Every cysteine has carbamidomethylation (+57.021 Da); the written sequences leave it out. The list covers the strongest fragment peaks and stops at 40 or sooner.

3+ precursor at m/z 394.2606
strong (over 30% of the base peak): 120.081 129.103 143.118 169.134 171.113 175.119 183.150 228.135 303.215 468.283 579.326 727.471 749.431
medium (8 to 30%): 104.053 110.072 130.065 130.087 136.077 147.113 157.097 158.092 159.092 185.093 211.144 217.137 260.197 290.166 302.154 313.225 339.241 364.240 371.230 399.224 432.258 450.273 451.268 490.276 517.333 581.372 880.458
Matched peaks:
147.113,y1
260.197,y2
517.333,y4
727.471,y6
364.240,y6++
171.113,b2
129.103,y1-H2O
130.087,y1-NH3
371.230,y3-H2O
143.118,a2
228.135,internal GLG
339.241,internal PLK
468.283,internal PLKE
Proposed peptides:
1) LGLGIPLKEIK (99%)
Modified residues: none
Elemental formula: C56H101N13O14
Calculated monoisotopic mass: 1179.7591 Da
Matched intensity: 41%
Bonds covered: 5 of 10
Protein's organism: Neurospora crassa

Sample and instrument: The material is from Neurospora crassa. Conditions of this sample: strain: FGSC 2489; genotype: wild type; medium: Vogel's salts, pre-grown on 2% sucrose; treatment: D-galacturonic acid + L-rhamnose; dose: 1 mM each; time: 2 minute. Enzyme: trypsin. The mass spectrometer was Q Exactive.